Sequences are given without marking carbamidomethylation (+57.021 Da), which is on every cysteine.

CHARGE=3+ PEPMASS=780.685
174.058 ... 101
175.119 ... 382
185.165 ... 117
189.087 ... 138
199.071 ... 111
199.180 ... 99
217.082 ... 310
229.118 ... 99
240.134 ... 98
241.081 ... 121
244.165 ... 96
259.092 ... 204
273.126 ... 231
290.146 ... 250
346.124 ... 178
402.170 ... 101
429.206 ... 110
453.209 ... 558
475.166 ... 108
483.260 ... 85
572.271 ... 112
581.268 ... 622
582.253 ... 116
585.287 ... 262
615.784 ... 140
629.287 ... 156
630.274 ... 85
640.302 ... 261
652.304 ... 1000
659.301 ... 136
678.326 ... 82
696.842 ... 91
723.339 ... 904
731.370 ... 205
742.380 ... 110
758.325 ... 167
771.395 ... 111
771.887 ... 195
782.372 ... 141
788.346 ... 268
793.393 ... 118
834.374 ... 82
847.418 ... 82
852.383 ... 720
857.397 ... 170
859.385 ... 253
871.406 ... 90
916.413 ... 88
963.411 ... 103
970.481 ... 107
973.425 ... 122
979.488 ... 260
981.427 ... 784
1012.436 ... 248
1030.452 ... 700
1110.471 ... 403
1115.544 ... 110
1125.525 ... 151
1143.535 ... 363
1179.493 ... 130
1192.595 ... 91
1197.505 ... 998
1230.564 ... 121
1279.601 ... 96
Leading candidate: (ac)-MVEKEEAGGGISEEEAAQYDR
Chance of being right: 0.99
Formula: C96H150N26O40S; Bonds covered: 19 of 20; Protein match: SUMO-activating enzyme subunit 1 (SAE1, Q9UBE0); Species: Homo sapiens; Precursor neutral mass: 2339.033 Da
Peak assignments: b1 = 174.058, y1 = 175.119, internal-SE-CO = 189.087, internal-SE-H2O = 199.071, internal-SE = 217.082, internal-VE = 229.118, internal-EE-H2O = 241.081, internal-EE = 259.092, b2 = 273.126, y2 = 290.146, internal-SEE = 346.124, b3 = 402.170, y3 = 453.209, internal-SEEE = 475.166, b11²⁺ = 572.271, y4 = 581.268, b12²⁺ = 615.784, y5 = 652.304, b5 = 659.301, y6 = 723.339, b6 = 788.346, y7-H2O = 834.374, y7 = 852.383, b7 = 859.385, b8 = 916.413, y8-H2O = 963.411, b9 = 973.425, y8 = 981.427, b10-H2O = 1012.436, b10 = 1030.452, y9 = 1110.471, a11 = 1115.544, b11-H2O = 1125.525, b11 = 1143.535, y10-H2O = 1179.493, y10 = 1197.505, b12 = 1230.564

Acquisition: The sample is from Homo sapiens. Recorded for this sample: material: glioblastoma cell line cells. Ion dissociation was performed by HCD.